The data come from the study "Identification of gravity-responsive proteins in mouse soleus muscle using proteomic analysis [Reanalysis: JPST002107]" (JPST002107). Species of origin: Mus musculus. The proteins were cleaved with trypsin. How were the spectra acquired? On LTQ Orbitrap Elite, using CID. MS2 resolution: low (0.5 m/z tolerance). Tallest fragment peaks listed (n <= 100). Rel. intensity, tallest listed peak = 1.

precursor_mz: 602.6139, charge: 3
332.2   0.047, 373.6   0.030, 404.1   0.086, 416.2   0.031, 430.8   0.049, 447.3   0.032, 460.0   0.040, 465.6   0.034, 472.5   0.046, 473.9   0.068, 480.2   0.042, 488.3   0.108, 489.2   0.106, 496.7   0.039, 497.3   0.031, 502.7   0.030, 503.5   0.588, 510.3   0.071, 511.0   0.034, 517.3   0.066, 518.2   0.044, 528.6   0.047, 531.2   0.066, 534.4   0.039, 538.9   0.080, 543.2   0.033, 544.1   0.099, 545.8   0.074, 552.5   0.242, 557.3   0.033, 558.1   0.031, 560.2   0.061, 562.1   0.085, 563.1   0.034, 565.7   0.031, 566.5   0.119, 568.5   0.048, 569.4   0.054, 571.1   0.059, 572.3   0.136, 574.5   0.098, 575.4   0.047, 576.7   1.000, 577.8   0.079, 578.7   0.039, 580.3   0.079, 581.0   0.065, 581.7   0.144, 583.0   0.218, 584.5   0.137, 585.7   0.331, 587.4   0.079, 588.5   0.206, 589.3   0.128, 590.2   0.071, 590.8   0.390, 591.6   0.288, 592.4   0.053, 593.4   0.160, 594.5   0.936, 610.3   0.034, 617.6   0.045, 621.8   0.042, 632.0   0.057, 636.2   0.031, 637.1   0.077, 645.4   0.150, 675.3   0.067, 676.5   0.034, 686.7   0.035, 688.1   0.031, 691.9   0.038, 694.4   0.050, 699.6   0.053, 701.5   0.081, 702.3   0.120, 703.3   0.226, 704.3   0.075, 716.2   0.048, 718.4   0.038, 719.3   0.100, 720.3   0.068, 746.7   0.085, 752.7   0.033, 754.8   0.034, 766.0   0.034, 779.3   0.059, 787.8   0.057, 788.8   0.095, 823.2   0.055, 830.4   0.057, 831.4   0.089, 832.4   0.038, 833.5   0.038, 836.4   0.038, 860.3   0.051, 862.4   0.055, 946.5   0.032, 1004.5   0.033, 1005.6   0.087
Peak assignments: 404.1 -> y3 +QEK, 517.3 -> y4 +I, 588.5 -> y5 +A, 703.3 -> y6 +D, 831.4 -> y7 +Q, 946.5 -> y8 +D, 566.5 -> y10++ +AN, 675.3 -> b6, 860.3 -> b8 +AN, 488.3 -> b9++ +D, 552.5 -> b10++ +Q, 645.4 -> b12++ +DA, 676.5 -> b6 isotope, 704.3 -> y6 isotope, 832.4 -> y7 isotope
Peptide: [Carbamidomethyl]-SSSRAEANDQDAIQEK, probability 75% / SSSRAE[Carbamidomethyl]ANDQDAIQEK, probability 10%
Source protein: Myotilin (Myot, Q9JIF9)
Location: 229-244
Species: Mus musculus